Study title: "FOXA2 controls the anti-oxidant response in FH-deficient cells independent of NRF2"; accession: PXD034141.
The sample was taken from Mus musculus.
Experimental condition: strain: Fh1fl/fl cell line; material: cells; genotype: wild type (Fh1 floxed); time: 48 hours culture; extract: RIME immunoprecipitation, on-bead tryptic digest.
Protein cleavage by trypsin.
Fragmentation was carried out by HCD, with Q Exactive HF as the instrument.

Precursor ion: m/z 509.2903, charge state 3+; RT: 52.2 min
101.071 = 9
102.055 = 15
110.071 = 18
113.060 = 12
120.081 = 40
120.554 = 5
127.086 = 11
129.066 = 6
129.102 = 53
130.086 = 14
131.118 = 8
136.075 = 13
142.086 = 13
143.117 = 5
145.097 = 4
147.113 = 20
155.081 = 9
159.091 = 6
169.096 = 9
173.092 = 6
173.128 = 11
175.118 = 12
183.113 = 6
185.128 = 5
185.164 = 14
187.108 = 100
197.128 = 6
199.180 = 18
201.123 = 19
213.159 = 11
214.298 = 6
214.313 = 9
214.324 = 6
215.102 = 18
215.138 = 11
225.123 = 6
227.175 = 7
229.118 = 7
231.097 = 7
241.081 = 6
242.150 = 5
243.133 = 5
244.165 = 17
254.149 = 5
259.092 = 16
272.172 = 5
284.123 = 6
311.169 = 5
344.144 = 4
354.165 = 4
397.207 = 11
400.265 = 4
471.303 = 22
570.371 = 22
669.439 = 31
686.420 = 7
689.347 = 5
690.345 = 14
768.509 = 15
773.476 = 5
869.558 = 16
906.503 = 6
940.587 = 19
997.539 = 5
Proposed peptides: {"DVEEIATVVVAKPR": 0.99}
Modified residues: none
Elemental formula: C67H116N18O22
Calculated monoisotopic mass: 1524.8512 Da
Share of listed intensity explained: 35%
Bonds covered: 11 of 13
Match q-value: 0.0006
Protein's organism: Mus musculus
Annotated peaks: 175.118 [y1] | 272.172 [y2] | 400.265 [y3] | 471.303 [y4] | 570.371 [y5] | 669.439 [y6] | 768.509 [y7] | 869.558 [y8] | 940.587 [y9] | 215.102 [b2] | 344.144 [b3] | 187.108 [a2] | 102.055 [imm(E)]